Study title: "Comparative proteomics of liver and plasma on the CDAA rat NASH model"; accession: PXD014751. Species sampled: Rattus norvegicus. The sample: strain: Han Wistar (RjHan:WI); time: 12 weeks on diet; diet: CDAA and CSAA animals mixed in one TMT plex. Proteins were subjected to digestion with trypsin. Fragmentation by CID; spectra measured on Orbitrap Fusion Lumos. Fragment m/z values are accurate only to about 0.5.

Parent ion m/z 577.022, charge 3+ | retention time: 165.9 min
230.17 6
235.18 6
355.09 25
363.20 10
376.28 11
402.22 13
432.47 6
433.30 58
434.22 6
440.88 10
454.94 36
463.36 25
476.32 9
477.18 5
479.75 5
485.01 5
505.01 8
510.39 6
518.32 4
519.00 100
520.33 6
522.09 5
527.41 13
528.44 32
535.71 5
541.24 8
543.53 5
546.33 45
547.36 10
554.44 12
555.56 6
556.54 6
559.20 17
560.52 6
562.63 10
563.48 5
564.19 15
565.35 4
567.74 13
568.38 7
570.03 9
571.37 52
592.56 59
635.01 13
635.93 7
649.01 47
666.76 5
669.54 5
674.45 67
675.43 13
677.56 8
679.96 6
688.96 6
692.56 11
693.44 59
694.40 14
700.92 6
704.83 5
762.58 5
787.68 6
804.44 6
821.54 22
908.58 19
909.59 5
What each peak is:
376.28  y1
433.30  y2
434.22  y2 13C
454.94  b6^2
476.32  b2
479.75  y6^2
519.00  b7^2
528.44  y7^2
546.33  y3
571.37  prec-18^3
592.56  b8^2
649.01  b9^2
674.45  b4
677.56  b10^2
693.44  y4
694.40  y4 13C
700.92  y10^2
804.44  y5-17
821.54  y5
908.58  b6
909.59  b6 13C
Sequence: [TMT6plex]-VFVVPHQFIGK[TMT6plex] - high
Modifications: a TMT 6/10/11-plex tag on the N-terminus and a TMT 6/10/11-plex tag on K11
Elemental formula: C79[13C]8H135N17[15N]2O17
Share of listed intensity explained: 64%
Order taken from the database: none